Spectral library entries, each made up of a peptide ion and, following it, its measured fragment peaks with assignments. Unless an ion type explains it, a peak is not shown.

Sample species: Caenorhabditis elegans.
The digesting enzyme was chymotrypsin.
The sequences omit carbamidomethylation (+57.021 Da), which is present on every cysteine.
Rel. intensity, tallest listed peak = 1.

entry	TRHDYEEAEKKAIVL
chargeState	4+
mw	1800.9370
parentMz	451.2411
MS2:
- 802.348   1.00 (b6)
- 931.391   0.82 (b7)
- 673.305   0.68 (b5)
- 510.242   0.59 (b4)
- 1543.788   0.51 (a13)
- 1458.697   0.43 (b12)
- 1131.469   0.36 (b9)
- 645.310   0.35 (a5)
- 1002.427   0.32 (b8)
- 774.353   0.32 (a6)
- 1440.687   0.27 (b12-H2O)
- 258.156   0.21 (b2)
- 231.171   0.17 (y2)
- 1259.563   0.15 (b10)
- 1369.652   0.15 (b11-H2O)
- 198.111   0.12 (b3++)
- 1571.785   0.12 (b13)
- 1103.472   0.11 (a9)
- 556.319   0.09 (y10-H2O++)
- 903.394   0.09 (a7)
- 1387.661   0.07 (b11)
- 441.318   0.06 (internal-KKAI)
- 328.234   0.06 (internal-KKA)
- 457.278   0.06 (internal-AEKK)
Posterior probability: 0.99